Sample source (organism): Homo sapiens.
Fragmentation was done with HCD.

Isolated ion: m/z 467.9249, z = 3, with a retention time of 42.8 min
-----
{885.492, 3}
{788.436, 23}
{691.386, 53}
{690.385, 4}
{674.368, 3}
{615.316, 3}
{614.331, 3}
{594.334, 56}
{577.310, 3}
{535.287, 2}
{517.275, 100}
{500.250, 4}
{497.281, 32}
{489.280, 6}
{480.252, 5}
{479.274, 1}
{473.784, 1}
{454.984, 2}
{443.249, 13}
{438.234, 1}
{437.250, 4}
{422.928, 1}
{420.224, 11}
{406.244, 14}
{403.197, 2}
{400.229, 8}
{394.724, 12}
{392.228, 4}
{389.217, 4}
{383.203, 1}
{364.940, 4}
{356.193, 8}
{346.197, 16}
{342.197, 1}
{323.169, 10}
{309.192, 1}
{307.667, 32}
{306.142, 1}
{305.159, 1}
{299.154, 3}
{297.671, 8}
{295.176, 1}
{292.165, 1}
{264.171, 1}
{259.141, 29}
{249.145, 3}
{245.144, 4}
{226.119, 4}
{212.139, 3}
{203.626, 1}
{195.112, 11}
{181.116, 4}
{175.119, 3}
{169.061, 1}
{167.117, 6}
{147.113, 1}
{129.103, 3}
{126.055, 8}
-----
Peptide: PPPPQPPPPPPQR [firm, 99%]
Modified residues: none; Formula: C66H100N18O16; Backbone bonds with an ion: 10 of 12; Source protein: Multivesicular body subunit 12B (MVB12B, Q9H7P6); Location: 13-25; Protein's organism: Homo sapiens; Order not fixed by the main ion series: P11-Q12
Peak assignments:
* 517.275 = b5
* 594.334 = y5
* 691.386 = y6
* 497.281 = y4
* 788.436 = y7
* 346.197 = y6++
* 443.249 = y8++
* 394.724 = y7++
* 195.112 = b2
* 420.224 = internal-PPPQ
* 323.169 = internal-PPQ
* 297.671 = y5++
* 400.229 = y3
* 489.280 = a5
* 167.117 = a2
* 480.252 = y4-NH3
* 226.119 = internal-PQ
* 389.217 = b4
* 500.250 = b5-NH3
* 249.145 = y4++
* 885.492 = y8
* 175.119 = y1
* 577.310 = y5-NH3
* 614.331 = b6
* 383.203 = y3-NH3
* 292.165 = b3
* 264.171 = a3
* 479.274 = y4-H2O